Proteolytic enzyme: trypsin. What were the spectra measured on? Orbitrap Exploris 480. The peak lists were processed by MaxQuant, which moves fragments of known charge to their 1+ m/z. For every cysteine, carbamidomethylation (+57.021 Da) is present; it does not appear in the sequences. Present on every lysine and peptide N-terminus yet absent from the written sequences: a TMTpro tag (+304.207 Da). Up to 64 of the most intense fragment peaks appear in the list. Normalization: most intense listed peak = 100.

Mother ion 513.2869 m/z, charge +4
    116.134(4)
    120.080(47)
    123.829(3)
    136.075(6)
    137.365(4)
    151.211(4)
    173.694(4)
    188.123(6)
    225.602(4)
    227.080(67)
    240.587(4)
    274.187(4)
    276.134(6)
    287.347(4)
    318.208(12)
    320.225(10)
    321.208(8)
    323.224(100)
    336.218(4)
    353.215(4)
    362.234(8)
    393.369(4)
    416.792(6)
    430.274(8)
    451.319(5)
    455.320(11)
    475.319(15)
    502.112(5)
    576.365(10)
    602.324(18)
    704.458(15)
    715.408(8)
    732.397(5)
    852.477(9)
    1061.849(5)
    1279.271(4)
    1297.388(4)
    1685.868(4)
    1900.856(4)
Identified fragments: 274.187 (y2 +VR), 430.274 (y4 +GV), 602.324 (y6 +GD), 715.408 (y7 +L), 362.234 (b1 +G), 475.319 (b2 +L), 576.365 (b3 +T), 852.477 (b5 +FE), 120.080 (immonium F)
Interpretation: GLTFEVQQQLGDGVVR
Confidence: confident
Modified residues: only the fixed ones | Elemental formula: C84[13C]7H149N23[15N]2O28 | Error: +0.3 ppm | Cleavages seen: 8 of 15 | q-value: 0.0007 | Observed mass: 2049.118 Da | Residues the ladder does not order: F4-E5, V6-Q9, G11-D12, G13-V14, V15-R16